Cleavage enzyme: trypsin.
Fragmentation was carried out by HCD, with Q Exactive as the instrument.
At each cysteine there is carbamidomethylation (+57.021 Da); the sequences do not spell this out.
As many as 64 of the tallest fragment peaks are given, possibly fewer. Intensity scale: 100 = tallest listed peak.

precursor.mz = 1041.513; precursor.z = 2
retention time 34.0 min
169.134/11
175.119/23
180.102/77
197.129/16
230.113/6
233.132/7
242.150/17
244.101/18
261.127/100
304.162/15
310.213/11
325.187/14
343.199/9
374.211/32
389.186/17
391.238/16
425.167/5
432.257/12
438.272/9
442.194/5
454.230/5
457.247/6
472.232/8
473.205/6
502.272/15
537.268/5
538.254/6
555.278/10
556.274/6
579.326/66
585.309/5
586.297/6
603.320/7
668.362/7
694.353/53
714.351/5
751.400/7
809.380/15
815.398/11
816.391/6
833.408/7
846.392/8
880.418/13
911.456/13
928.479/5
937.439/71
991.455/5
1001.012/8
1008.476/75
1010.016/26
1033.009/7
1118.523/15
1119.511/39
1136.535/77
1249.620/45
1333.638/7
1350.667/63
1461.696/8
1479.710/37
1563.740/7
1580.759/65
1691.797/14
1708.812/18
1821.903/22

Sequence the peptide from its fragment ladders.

From precursor m/z 1041.513 and charge 2+, the neutral mass comes to 2081.011 Da.

The y-ion series, read from the C-terminus, with a start of 19.018 (water plus a proton):
y1 175.119: +156.101 = R
y2 304.162: +129.043 = E
y3 432.257: +128.095 = K
y4 579.326: +147.069 = F
y5 694.353: +115.027 = D
y6 809.380: +115.027 = D
y7 880.418: +71.038 = A
y8 937.439: +57.021 = G
y9 1008.476: +71.037 = A
y10 1136.535: +128.059 = Q
y11 1249.620: +113.085 = L/I
y12 1350.667: +101.047 = T
y13 1479.710: +129.043 = E
y14 1580.759: +101.049 = T
y15 1708.812: +128.053 = Q
y16 1821.903: +113.091 = L/I
From the last y ion to the intact peptide (MH+): 260.12 = possibly L/I + M(+15.99), or P + Y (order not shown)

Starting from a proton (1.007), the b series reads from the N-terminus:
b2 261.127: +260.120 = possibly L/I + M(+15.99), or P + Y (order not shown)
b3 374.211: +113.084 = L/I
b4 502.272: +128.061 = Q
b5 603.320: +101.048 = T
b7 833.408: +230.088 = possibly E + T (order not shown)

Putting the steps together: [260.120]LQTETLQAGADDFKER. This is not a full sequence. Each L may be isoleucine.

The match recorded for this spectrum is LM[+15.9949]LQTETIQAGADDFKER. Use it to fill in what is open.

LM[+15.9949] accounts for the 260.120 gap (calc. 260.119).
Total: 2081.010 Da calculated, 2081.011 Da from the precursor.

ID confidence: 99%
Labelled peaks: y1 at 175.119; b2-CH4SO at 197.129; internal QT at 230.113; a2 at 233.132; internal LQ at 242.150; b2 at 261.127; y2 at 304.162; b3-CH4SO at 310.213; internal LQT-H2O at 325.187; internal LQT at 343.199; b3 at 374.211; internal M[+15.9949]LQ at 389.186; y3 at 432.257; b4-CH4SO at 438.272; b4 at 502.272; y4 at 579.326; b5-H2O at 585.309; b5-NH3 at 586.297; b5 at 603.320; b6-CH4SO at 668.362; y5 at 694.353; b6-H2O at 714.351; y6 at 809.380; b7-H2O at 815.398; b7 at 833.408; y15-NH3++ at 846.392; y7 at 880.418; y16++ at 911.456; b8-H2O at 928.479; y8 at 937.439; y9-NH3 at 991.455; y9 at 1008.476; p-NH3++ at 1033.009; y10-H2O at 1118.523; y10-NH3 at 1119.511; y10 at 1136.535; y11 at 1249.620; y12-NH3 at 1333.638; y12 at 1350.667; y13-H2O at 1461.696; y13 at 1479.710; y14-NH3 at 1563.740; y14 at 1580.759; y15-NH3 at 1691.797; y15 at 1708.812; y16 at 1821.903